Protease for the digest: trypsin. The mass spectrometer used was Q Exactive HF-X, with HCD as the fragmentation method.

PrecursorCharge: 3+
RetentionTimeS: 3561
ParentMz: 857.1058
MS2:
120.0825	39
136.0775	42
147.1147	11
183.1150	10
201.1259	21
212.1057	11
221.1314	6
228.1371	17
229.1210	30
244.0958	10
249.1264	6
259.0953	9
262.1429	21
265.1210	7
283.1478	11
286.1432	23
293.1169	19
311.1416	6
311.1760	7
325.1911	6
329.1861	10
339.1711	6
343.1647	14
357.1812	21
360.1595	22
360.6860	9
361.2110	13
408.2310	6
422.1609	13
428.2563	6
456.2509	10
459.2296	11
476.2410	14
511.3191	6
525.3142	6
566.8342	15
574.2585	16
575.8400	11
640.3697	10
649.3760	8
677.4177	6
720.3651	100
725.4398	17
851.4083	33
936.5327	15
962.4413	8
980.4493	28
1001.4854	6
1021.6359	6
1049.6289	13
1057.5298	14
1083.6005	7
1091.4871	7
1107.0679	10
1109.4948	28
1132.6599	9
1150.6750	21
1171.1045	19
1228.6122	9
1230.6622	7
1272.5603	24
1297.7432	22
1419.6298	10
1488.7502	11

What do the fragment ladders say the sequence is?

Neutral mass 2568.296 Da (precursor m/z 857.1058, 3+).

y series, read from the C-terminus, beginning at water plus a proton (19.018):
y1 147.1147: +128.0969 = K
y2 262.1429: +115.0282 = D
y3 361.2110: +99.0681 = V
y4 476.2410: +115.0300 = D
y6 720.3651: +244.1241 = a gap that may be F + P, or L/I + M (this step gives no order)
y7 851.4083: +131.0432 = M
y8 980.4493: +129.0410 = E
y9 1109.4948: +129.0455 = E
y10 1272.5603: +163.0655 = Y
y11 1419.6298: +147.0695 = F
Gap from the last y ion to MH+: 1149.67 = residues left unassigned

The b-ion series, read from the N-terminus, with a start of 1.007 (one proton):
b2 229.1210: +228.1137 = a gap that may be D + L/I, or E + V (this step gives no order)
b3 286.1432: +57.0222 = G
b4 357.1812: +71.0380 = A
b5 456.2509: +99.0697 = V
b7 725.4398: +269.1889 = a gap that may be L/I + R (this step gives no order)
b9 936.5327: +211.0929 = a gap that may be N + P (this step gives no order)
b10 1049.6289: +113.0962 = L/I
b11 1150.6750: +101.0461 = T
b12 1297.7432: +147.0682 = F

Partial sequence: [228.1137]GAV[269.1889][211.0929]LTFYEEM[244.1241]DVDK. Leu and Ile weigh the same, so both are written L.

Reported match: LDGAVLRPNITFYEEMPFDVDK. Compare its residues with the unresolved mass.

LD accounts for the 228.1137 gap (calc. 228.111).
LR accounts for the 269.1889 gap (calc. 269.185).
PN accounts for the 211.0929 gap (calc. 211.096).
PF accounts for the 244.1241 gap (calc. 244.121).
Calculated mass 2568.257 Da; observed 2568.296 Da.

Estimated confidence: almost certain
Peak identities:
m/z 120.0825: imm. F
m/z 136.0775: imm. Y
m/z 147.1147: y1+
m/z 201.1259: a2+
m/z 212.1057: int(PN)
m/z 221.1314: int(TF-CO)
m/z 228.1371: int(NI)
m/z 229.1210: b2+
m/z 244.0958: int(DGA)
m/z 249.1264: int(TF)
m/z 259.0953: int(EE)
m/z 262.1429: y2+
m/z 265.1210: int(YE-CO)
m/z 283.1478: int(FY-CO)
m/z 286.1432: b3+
m/z 293.1169: int(YE)
m/z 311.1416: int(FY)
m/z 325.1911: int(PNI)
m/z 329.1861: a4+
m/z 339.1711: b4-H2O+
m/z 343.1647: int(DGAV)
m/z 357.1812: b4+
m/z 360.1595: int(PFD)
m/z 360.6860: y6++
m/z 361.2110: y3+
m/z 422.1609: int(YEE)
m/z 428.2563: a5+
m/z 456.2509: b5+
m/z 459.2296: int(PFDV)
m/z 476.2410: y4+
m/z 525.3142: b10++
m/z 566.8342: b11-H2O++
m/z 574.2585: int(PFDVD)
m/z 575.8400: b11++
m/z 640.3697: b12-H2O++
m/z 649.3760: b12++
m/z 720.3651: y6+
m/z 725.4398: b7+
m/z 851.4083: y7+
m/z 936.5327: b9+
m/z 962.4413: y8-H2O+
m/z 980.4493: y8+
m/z 1049.6289: b10+
m/z 1057.5298: y17++
m/z 1091.4871: y9-H2O+
m/z 1107.0679: y18++
m/z 1109.4948: y9+
m/z 1132.6599: b11-H2O+
m/z 1150.6750: b11+
m/z 1171.1045: y20++
m/z 1228.6122: y21++
m/z 1272.5603: y10+
m/z 1297.7432: b12+
m/z 1419.6298: y11+